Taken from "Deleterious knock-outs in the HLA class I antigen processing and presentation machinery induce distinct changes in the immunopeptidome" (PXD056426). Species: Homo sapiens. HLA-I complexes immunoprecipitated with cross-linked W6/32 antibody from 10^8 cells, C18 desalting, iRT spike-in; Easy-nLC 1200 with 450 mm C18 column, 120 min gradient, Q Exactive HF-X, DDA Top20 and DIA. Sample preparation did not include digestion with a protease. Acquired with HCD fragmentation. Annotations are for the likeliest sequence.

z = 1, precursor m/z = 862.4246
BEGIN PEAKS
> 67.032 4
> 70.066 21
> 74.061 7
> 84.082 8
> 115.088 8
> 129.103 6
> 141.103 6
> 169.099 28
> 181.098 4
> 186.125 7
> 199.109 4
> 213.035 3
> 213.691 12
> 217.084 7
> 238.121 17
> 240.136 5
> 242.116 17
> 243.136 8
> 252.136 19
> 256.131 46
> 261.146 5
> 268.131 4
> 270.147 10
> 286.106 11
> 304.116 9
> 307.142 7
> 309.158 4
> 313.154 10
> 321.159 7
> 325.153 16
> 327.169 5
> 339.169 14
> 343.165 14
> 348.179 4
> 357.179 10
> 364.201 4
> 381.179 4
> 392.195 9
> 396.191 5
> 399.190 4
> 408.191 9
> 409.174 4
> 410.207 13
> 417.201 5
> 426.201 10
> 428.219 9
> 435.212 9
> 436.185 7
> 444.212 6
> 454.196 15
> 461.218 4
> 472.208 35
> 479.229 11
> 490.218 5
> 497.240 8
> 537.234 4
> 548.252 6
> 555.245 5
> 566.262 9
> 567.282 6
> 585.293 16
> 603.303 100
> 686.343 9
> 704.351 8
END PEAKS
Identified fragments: 261.146 y2 +EL, 348.179 y3 +S, 435.212 y4 +S, 603.303 y6 +PA, 704.351 y7 +T, 357.179 b4, 428.219 b5 +A, 243.136 y2-H2O, 417.201 y4-H2O, 585.293 y6-H2O, 686.343 y7-H2O, 339.169 b4-H2O, 410.207 b5-H2O, 497.240 b6-H2O, 238.121 int. PAS-H2O, 252.136 int. TPA-H2O, 256.131 int. PAS, 270.147 int. TPA, 286.106 int. SSE-H2O, 304.116 int. SSE, 343.165 int. PASS, 472.208 int. PASSE, 70.066 Imm-P, 74.061 Imm-T
Peptide call: ASTPASSEL
Est. probability: 99%
Mods: none
Calculated monoisotopic mass: 861.4080 Da
Cleavages seen: 6 of 8
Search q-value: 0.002
Protein's organism: Homo sapiens
Residues the ladder does not order: A1-S2, E8-L9